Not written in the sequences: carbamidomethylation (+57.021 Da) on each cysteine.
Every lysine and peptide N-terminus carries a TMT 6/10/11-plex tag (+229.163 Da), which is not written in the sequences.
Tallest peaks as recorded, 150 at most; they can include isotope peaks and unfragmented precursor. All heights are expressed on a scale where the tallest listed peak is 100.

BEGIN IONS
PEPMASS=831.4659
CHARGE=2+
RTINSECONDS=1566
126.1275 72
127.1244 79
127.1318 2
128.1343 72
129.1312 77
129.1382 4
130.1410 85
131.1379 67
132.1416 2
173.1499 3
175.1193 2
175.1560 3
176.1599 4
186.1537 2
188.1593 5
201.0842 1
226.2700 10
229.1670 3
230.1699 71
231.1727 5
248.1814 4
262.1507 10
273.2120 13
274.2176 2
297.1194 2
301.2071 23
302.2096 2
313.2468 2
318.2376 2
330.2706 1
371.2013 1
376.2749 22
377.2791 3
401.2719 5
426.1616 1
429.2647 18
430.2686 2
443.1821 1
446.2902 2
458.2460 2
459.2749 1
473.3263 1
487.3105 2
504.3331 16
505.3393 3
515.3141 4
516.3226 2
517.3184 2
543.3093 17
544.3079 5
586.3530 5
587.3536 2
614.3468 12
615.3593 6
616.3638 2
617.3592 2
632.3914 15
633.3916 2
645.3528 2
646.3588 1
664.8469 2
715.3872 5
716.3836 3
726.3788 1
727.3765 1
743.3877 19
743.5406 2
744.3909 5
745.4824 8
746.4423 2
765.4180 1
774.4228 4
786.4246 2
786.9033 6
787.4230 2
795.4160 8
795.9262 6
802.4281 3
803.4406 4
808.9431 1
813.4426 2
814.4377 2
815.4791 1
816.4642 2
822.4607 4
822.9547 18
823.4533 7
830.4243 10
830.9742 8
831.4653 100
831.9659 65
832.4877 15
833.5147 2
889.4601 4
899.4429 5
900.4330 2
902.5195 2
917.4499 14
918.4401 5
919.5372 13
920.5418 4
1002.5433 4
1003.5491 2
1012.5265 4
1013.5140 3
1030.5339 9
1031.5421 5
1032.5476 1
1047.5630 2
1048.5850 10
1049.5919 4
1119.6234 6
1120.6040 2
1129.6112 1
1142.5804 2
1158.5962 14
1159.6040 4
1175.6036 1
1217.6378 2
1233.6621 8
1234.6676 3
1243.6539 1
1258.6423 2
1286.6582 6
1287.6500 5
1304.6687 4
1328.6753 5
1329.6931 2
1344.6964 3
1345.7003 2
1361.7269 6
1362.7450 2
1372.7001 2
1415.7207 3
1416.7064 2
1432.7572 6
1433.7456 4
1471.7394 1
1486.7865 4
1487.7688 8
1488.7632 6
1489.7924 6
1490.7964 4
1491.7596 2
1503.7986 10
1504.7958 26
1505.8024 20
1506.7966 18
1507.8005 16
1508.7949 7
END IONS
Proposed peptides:
1. AQNAESSLQQK, 99%
Modifications: only the fixed ones | Monoisotopic mass: 1660.9150 Da | Matched intensity: 76% | From protein: RUN and FYVE domain-containing protein 1 (RUFY1, Q96T51)
Assigned peaks: tag reporter = 126.1275, tag reporter = 127.1244, tag reporter = 127.1318, tag reporter = 128.1343, tag reporter = 129.1312, tag reporter = 129.1382, tag reporter = 130.1410, tag reporter = 131.1379, tag reporter isotope = 132.1416, intact tag = 230.1699, intact tag isotope = 231.1727, a1 = 273.2120, a1 isotope = 274.2176, b1 = 301.2071, b1 isotope = 302.2096, y1 = 376.2749, y1 isotope = 377.2791, a2 = 401.2719, b2 = 429.2647, b2 isotope = 430.2686, y2-NH3 = 487.3105, y2 = 504.3331, y2 isotope = 505.3393, a3 = 515.3141, a3 isotope = 516.3226, b3 = 543.3093, b3 isotope = 544.3079, a4 = 586.3530, a4 isotope = 587.3536, b4 = 614.3468, y3-NH3 = 615.3593, y3-NH3 isotope = 616.3638, y3 = 632.3914, y3 isotope = 633.3916, b5 = 743.3877, b5 isotope = 744.3909, y4 = 745.4824, y5-NH3 = 815.4791, precursor-H2O++ = 822.4607, precursor-NH3++ = 822.9547, precursor-NH3++ isotope = 823.4533, precursor++ = 831.4653, precursor++ isotope = 831.9659, a7 = 889.4601, b7-H2O = 899.4429, b7-NH3 = 900.4330, y6-NH3 = 902.5195, b7 = 917.4499, y6 = 919.5372, y6 isotope = 920.5418, a8 = 1002.5433, a8 isotope = 1003.5491, b8-H2O = 1012.5265, b8-NH3 = 1013.5140, b8 = 1030.5339, b8 isotope = 1031.5421, b8 2nd isotope = 1032.5476, y7 = 1048.5850, y7 isotope = 1049.5919, y8 = 1119.6234, b9 = 1158.5962, b9 isotope = 1159.6040, y9 = 1233.6621, y9 isotope = 1234.6676, b10 = 1286.6582, y10-NH3 = 1344.6964, y10-NH3 isotope = 1345.7003, y10 = 1361.7269

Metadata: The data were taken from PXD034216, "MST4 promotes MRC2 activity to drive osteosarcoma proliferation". Derived from Homo sapiens. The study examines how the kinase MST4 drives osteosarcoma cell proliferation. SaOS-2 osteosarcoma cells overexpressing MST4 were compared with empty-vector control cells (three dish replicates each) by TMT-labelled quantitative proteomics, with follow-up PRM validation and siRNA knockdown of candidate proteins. Sample conditions: strain: SaOS-2; material: osteosarcoma cells; tmt mix: MST4 overexpression and empty vector control, three replicates each. The peptides result from digestion with trypsin. Note that the data were acquired on Orbitrap Fusion with HCD fragmentation.